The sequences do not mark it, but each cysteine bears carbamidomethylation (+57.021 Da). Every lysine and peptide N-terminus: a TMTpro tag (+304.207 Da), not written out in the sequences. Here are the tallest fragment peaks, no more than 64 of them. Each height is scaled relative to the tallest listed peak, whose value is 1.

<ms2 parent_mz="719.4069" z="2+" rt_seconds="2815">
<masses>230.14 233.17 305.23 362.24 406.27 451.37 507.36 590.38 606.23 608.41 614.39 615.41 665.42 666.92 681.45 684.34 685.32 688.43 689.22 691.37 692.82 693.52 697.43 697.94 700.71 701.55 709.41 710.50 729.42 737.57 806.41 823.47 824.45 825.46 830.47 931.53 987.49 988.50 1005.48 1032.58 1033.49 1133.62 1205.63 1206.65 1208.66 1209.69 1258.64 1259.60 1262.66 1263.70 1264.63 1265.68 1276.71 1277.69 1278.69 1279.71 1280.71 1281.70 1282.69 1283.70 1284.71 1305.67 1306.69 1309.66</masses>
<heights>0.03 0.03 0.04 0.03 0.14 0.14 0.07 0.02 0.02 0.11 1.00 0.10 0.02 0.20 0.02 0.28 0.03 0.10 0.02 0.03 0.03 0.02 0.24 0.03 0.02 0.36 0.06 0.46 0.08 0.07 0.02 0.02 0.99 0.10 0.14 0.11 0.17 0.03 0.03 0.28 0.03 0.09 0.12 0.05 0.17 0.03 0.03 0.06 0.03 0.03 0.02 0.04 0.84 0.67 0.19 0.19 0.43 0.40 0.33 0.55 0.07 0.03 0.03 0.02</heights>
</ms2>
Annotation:
451.37 → y1
614.39 → y2
729.42 → y3
830.47 → y4
931.53 → y5
1032.58 → y6
406.27 → b1
507.36 → b2
608.41 → b3
709.41 → b4
824.45 → b5
987.49 → b6
590.38 → b3-H2O
691.37 → b4-H2O
806.41 → b5-H2O
681.45 → a4
710.50 → parent-H2O²⁺
615.41 → y2 M+1
825.46 → b5 M+1
988.50 → b6 M+1
1033.49 → y6 M+1
Top candidate: TTTTDYK
Est. probability: 0.99
Mods: only the fixed ones
Calculated monoisotopic mass: 1436.8008 Da
Explained intensity: 41%
Backbone bonds with an ion: 6 of 6
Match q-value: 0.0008
Organism: Streptomyces formicae
Measured neutral mass: 1436.799 Da
Specificity: one end was not made by the enzyme
Residues the ladder does not order: none

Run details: The sample is from Streptomyces formicae. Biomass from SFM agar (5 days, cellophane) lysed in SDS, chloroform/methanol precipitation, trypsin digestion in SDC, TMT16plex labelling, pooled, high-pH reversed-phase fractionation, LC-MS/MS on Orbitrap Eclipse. Protease used: trypsin. Spectra from Orbitrap Eclipse, fragmentation method CID. MS2 resolution: low (0.5 m/z tolerance).